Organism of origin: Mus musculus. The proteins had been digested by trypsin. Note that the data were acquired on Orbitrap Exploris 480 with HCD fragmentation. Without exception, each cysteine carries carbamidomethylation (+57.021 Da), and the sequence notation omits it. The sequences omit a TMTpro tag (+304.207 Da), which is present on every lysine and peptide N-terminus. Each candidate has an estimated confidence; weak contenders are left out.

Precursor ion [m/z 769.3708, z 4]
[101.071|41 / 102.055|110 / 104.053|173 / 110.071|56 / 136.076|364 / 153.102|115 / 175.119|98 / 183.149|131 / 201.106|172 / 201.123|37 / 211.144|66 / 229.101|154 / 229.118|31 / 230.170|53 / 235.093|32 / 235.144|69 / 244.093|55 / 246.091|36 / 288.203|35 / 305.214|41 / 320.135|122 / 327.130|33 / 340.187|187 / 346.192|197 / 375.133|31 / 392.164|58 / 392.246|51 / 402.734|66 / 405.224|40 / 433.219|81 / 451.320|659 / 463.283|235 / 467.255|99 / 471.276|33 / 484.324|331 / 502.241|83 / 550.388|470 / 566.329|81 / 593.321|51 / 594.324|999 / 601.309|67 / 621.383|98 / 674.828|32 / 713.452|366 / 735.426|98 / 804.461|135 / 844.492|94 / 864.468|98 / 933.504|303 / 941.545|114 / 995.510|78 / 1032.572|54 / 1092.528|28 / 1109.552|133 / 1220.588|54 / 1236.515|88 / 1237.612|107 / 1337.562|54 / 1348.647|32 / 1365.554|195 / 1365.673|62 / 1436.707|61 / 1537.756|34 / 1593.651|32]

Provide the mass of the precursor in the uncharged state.
3073.454 Da, from (m/z − 1.00728) × 4.

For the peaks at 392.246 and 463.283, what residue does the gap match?
Observed 71.037, residue mass 71.037, matched to alanine (A).

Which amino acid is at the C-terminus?
R (arginine).

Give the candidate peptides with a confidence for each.
- SAMPIEVMMNETAQQNMENHPVIR (prob. 90%)

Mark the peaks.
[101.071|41 Q immonium / 102.055|110 E immonium / 104.053|173 M immonium / 110.071|56 H immonium / 136.076|364 n/a / 153.102|115 n/a / 175.119|98 y1 / 183.149|131 internal-PI-CO / 201.106|172 internal-MP-CO / 201.123|37 internal-EV-CO / 211.144|66 internal-PI / 229.101|154 internal-MP / 229.118|31 internal-EV / 230.170|53 n/a / 235.093|32 n/a / 235.144|69 n/a / 244.093|55 internal-NE / 246.091|36 internal-MN / 288.203|35 y2 / 305.214|41 whole tag / 320.135|122 n/a / 327.130|33 n/a / 340.187|187 internal-PIE / 346.192|197 n/a / 375.133|31 internal-MNE / 392.164|58 n/a / 392.246|51 b1 / 402.734|66 n/a / 405.224|40 n/a / 433.219|81 n/a / 451.320|659 n/a / 463.283|235 b2 / 467.255|99 n/a / 471.276|33 n/a / 484.324|331 y4 / 502.241|83 n/a / 550.388|470 n/a / 566.329|81 a3 / 593.321|51 n/a / 594.324|999 b3 / 601.309|67 n/a / 621.383|98 y5 / 674.828|32 y11-NH3++ / 713.452|366 n/a / 735.426|98 y6 / 804.461|135 b5 / 844.492|94 n/a / 864.468|98 y7 / 933.504|303 b6 / 941.545|114 n/a / 995.510|78 y8 / 1032.572|54 b7 / 1092.528|28 y9-NH3 / 1109.552|133 y9 / 1220.588|54 y10-NH3 / 1236.515|88 n/a / 1237.612|107 y10 / 1337.562|54 n/a / 1348.647|32 y11-NH3 / 1365.554|195 n/a / 1365.673|62 y11 / 1436.707|61 y12 / 1537.756|34 prec++ / 1593.651|32 n/a]

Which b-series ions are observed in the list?
b1, b2, b3, b5, b6 and b7.

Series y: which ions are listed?
y1, y2, y4, y5, y6, y7, y8, y9, y10, y11 and y12.